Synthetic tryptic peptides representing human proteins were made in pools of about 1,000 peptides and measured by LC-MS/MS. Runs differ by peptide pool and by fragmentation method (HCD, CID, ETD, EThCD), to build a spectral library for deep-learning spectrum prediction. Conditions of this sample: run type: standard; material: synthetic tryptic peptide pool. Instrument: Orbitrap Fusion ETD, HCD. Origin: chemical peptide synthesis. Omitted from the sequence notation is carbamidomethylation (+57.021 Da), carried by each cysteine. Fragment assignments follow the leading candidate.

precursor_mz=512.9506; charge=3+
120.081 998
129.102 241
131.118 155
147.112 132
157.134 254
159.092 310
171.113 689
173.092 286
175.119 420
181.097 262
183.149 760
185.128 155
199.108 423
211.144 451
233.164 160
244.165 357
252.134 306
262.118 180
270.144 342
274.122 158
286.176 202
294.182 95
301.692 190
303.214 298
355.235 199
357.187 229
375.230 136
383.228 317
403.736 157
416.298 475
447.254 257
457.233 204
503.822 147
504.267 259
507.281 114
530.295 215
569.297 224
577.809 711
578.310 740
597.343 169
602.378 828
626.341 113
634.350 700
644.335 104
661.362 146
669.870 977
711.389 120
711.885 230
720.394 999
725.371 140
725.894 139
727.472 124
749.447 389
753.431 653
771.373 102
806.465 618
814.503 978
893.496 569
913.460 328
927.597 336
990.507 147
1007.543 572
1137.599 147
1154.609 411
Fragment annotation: 175.119 (y1), 303.214 (y2), 416.298 (y3), 602.378 (y4), 301.692 (y4++), 749.447 (y5), 375.230 (y5++), 806.465 (y6), 403.736 (y6++), 893.496 (y7), 447.254 (y7++), 1007.543 (y8), 1154.609 (y9), 577.809 (y9++), 634.350 (y10++), 669.870 (y11++), 720.394 (y12++), 199.108 (b2), 270.144 (b3), 383.228 (b4), 530.295 (b5), 644.335 (b6), 990.507 (y8-NH3), 569.297 (y9-NH3++), 661.362 (y11-NH3++), 711.389 (y12-H2O++), 711.885 (y12-NH3++), 181.097 (b2-H2O), 252.134 (b3-H2O), 771.373 (b8-NH3), 171.113 (a2), 355.235 (a4), 157.134 (int. AL-CO), 173.092 (int. TA), 185.128 (int. AL), 262.118 (int. FN), 286.176 (int. TAL), 504.267 (int. GFWL), 120.081 (immonium F), 159.092 (immonium W), 578.310 (y9++ M+1)
Interpretation: PTALFNSGFWLKR
Estimated confidence: 0.99
Other possibilities: none close
Molecular formula: C74H109N19O17 | Calculated monoisotopic mass: 1535.8249 Da | Matched intensity: 72% | Neutral mass: 1535.830 Da | Termini: one end was not made by the enzyme